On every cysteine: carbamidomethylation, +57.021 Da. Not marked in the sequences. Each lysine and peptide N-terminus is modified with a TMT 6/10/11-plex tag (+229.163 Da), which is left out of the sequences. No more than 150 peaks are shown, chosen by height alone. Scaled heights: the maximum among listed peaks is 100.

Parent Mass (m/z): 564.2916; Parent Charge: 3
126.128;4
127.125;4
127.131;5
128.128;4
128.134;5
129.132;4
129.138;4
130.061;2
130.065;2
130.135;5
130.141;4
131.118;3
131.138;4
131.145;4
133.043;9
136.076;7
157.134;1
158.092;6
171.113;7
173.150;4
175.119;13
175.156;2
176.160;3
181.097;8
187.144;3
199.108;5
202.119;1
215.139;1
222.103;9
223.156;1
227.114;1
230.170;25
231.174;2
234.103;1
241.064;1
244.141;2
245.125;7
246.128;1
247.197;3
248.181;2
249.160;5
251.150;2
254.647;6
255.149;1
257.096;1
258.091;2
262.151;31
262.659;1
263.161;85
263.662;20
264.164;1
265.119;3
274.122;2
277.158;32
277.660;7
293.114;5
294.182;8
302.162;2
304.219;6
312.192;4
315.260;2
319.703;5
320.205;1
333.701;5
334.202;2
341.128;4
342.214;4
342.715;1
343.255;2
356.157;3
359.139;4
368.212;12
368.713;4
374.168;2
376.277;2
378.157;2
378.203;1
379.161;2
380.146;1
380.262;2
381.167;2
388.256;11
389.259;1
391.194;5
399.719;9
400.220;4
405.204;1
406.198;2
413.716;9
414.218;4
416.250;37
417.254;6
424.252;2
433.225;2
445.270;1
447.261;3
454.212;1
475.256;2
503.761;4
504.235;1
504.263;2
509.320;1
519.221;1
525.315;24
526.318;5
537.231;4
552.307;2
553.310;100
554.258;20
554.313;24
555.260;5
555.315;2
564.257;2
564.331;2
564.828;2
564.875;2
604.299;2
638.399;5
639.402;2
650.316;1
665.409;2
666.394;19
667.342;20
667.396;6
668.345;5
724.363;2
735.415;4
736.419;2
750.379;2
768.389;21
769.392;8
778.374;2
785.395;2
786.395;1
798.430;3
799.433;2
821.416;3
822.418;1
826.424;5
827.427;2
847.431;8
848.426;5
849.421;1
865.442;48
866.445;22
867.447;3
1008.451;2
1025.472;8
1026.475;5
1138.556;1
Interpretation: WHLCPTLYESR
Conf.: 99%
Not ruled out: none in contention
Intensity explained: 74% | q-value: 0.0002 | Protein's organism: Rattus norvegicus | Measured neutral mass: 1689.853 Da | Stretches of unproven order: none
Matched peaks: 126.128 -> reporter; 127.125 -> reporter; 127.131 -> reporter; 128.128 -> reporter; 128.134 -> reporter; 129.132 -> reporter; 129.138 -> reporter; 130.135 -> reporter; 130.141 -> reporter; 131.138 -> reporter; 131.145 -> reporter; 133.043 -> imm. C(cam); 136.076 -> imm. Y; 158.092 -> y1-17; 171.113 -> int PT-28; 175.119 -> y1; 181.097 -> int PT-18; 187.144 -> int TL-28; 199.108 -> int PT; 215.139 -> int TL; 223.156 -> int HL-28; 230.170 -> cleaved tag; 231.174 -> cleaved tag isotope; 244.141 -> y2-18; 245.125 -> y2-17; 246.128 -> int LC-28; 251.150 -> int HL; 258.091 -> int CP; 262.151 -> y2; 265.119 -> int YE-28; 274.122 -> int LC; 277.158 -> b2(2+); 277.660 -> b2(2+) isotope; 293.114 -> int YE; 294.182 -> int PTL-18; 312.192 -> int PTL; 333.701 -> b3(2+); 334.202 -> b3(2+) isotope; 341.128 -> int CPT-18; 359.139 -> int CPT; 374.168 -> y3-17; 378.203 -> int TLY; 380.146 -> int YES; 388.256 -> a1; 389.259 -> a1 isotope; 391.194 -> y3; 406.198 -> int LYE; 413.716 -> b4(2+); 414.218 -> b4(2+) isotope; 416.250 -> b1; 417.254 -> b1 isotope; 433.225 -> y7(2+); 475.256 -> int PTLY; 503.761 -> b6-18(2+); 504.235 -> y8-18(2+); 504.263 -> b6-18(2+) isotope; 525.315 -> a2; 526.318 -> a2 isotope; 537.231 -> y4-17; 553.310 -> b2; 554.258 -> y4; 554.313 -> b2 isotope; 555.260 -> y4 isotope; 555.315 -> b2 2nd isotope; 604.299 -> int PTLYE; 638.399 -> a3; 639.402 -> a3 isotope; 650.316 -> y5-17; 666.394 -> b3; 667.342 -> y5; 667.396 -> b3 isotope; 668.345 -> y5 isotope; 750.379 -> y6-18; 768.389 -> y6; 769.392 -> y6 isotope; 798.430 -> a4; 799.433 -> a4 isotope; 826.424 -> b4; 827.427 -> b4 isotope; 847.431 -> y7-18; 865.442 -> y7; 866.445 -> y7 isotope; 867.447 -> y7 2nd isotope; 1008.451 -> y8-17; 1025.472 -> y8; 1026.475 -> y8 isotope; 1138.556 -> y9

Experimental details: The material is from Rattus norvegicus. Cleaved with trypsin. Data were collected with HCD fragmentation on Orbitrap Fusion.